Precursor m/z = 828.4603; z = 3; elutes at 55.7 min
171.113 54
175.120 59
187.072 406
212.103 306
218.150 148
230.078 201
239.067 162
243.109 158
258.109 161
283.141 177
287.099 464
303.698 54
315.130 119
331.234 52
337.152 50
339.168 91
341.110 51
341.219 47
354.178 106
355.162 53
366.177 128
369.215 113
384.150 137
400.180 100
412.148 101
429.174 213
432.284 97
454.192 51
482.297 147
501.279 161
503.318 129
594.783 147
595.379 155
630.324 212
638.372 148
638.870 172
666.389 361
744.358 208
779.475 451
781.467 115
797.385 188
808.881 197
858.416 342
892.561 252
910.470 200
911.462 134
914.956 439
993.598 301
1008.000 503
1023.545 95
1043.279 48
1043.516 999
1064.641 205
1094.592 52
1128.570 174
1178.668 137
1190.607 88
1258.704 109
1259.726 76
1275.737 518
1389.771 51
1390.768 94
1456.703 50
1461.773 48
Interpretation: DAAGNPTGLLLANPNATILYATLAK
Confidence in the match: secure
Modified residues: none
Monoisotopic mass: 2482.3431 Da
Precursor mass error: +6.4 ppm
Share of listed intensity explained: 48%
Precursor neutral mass: 2482.359 Da
Residues whose order the peaks leave open: D1-A2, P6-L9, A24-K25
Fragment assignments:
- 187.072: b2
- 218.150: y2
- 243.109: internal AGN
- 258.109: b3
- 283.141: internal ANP
- 315.130: b4
- 331.234: y3
- 369.215: internal PTGL
- 412.148: b5-NH3
- 429.174: b5
- 432.284: y4
- 482.297: internal PTGLL
- 503.318: y5
- 595.379: internal PTGLLL
- 638.372: y12++
- 638.870: y12++ iso1
- 666.389: y6
- 779.475: y7
- 797.385: b9
- 892.561: y8
- 910.470: b10
- 993.598: y9
- 1023.545: b11
- 1064.641: y10
- 1094.592: b12
- 1178.668: y11
- 1190.607: b13-H2O
- 1258.704: y12-NH3
- 1275.737: y12
- 1389.771: y13

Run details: Sampled organism(s): Burkholderia sp. H5.7(2011). Recorded for this sample: strain: SRS-46; genome: SAMN08567954; material: cells; treatment: untreated (no uranium); dose: 0 µM uranium; time: 1 day; medium: 4 M medium with 0.04% yeast extract. Digest: trypsin. Instrument of acquisition: Q Exactive.